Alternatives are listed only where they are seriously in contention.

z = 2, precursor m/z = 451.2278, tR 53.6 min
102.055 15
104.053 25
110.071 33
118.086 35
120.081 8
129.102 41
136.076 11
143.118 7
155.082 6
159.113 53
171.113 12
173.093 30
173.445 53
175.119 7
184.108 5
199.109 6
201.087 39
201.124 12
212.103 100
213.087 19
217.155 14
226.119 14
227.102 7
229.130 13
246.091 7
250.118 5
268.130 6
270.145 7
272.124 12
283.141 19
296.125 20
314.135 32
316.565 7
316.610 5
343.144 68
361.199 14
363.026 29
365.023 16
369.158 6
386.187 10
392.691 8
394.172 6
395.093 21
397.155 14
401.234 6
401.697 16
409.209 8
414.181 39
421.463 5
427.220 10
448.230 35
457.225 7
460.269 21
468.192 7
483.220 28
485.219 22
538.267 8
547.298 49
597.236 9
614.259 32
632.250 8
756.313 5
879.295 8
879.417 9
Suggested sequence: AEAPNMAVV
Chance of being right: 99%
Mods: none | Elemental formula: C38H64N10O13S | Precursor mass error: +3.9 ppm | Explained intensity: 20% | Protein's organism: Homo sapiens | Observed mass: 900.441 Da
Ion assignments: 201.087 = b2 | 118.086 = y1 | 614.259 = b6 | 173.093 = a2 | 483.220 = b5 | 104.053 = imm. M | 102.055 = imm. E | 217.155 = y2 | 272.124 = b3 | 597.236 = b6-NH3

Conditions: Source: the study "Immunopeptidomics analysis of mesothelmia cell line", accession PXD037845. Organism of origin: Homo sapiens. Protease: none. The mass spectrometer used for acquisition was Orbitrap Fusion.